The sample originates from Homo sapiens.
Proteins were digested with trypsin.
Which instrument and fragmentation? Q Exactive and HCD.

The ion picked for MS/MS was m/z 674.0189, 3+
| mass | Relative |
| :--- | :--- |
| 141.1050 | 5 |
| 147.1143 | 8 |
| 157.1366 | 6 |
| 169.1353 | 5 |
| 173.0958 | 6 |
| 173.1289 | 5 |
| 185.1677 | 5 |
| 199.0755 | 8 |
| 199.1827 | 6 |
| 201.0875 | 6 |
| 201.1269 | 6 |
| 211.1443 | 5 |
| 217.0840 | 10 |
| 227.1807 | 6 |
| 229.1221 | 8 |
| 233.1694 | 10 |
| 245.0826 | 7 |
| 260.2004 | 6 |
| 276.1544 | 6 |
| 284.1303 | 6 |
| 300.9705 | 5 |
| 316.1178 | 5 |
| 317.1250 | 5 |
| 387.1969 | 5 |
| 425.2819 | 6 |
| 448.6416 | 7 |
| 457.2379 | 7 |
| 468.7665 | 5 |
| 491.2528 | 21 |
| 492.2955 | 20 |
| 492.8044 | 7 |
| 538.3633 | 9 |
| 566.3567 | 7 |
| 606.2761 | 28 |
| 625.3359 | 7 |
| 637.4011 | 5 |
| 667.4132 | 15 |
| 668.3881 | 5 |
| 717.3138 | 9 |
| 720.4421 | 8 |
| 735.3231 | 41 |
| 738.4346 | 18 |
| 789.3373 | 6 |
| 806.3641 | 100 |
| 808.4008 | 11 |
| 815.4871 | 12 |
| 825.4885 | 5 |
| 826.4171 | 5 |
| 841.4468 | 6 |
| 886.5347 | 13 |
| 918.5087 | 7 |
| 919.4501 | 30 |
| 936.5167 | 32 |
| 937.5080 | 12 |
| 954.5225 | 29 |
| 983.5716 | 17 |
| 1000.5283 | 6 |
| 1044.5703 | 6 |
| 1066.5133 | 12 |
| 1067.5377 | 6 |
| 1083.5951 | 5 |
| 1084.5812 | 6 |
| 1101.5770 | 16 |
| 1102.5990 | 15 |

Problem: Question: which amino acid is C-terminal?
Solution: Lysine (K)

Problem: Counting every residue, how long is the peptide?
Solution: Its length is 18 residues.

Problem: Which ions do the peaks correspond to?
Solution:
y1 147.1143
y2 276.1544
y4 491.2528
y5 606.2761
y6 735.3231
y7 806.3641
y8 919.4501
y9 1066.5133
b4 425.2819
b5 538.3633
b6 667.4132
b7 738.4346
b8 825.4885
b9 954.5225
b10 1101.5770
y3-NH3 387.1969
y6-H2O 717.3138
y7-NH3 789.3373
b7-H2O 720.4421
b9-H2O 936.5167
b10-H2O 1083.5951
EA internal 201.0875
PL internal 211.1443
SE internal 217.0840
AED internal 316.1178
PLLLE internal 566.3567
PLLLEA internal 637.4011

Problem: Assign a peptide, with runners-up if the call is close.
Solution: {"TPLLLEASEFLAEDSQEK": "99%"}

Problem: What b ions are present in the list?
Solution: b4, b5, b6, b7, b8, b9 and b10.

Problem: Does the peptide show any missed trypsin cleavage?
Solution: No site was missed.

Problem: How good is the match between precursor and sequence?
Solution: The error is +14.9 ppm, given a calculated m/z of 674.0089.

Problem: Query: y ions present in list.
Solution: y1, y2, y4, y5, y6, y7, y8 and y9.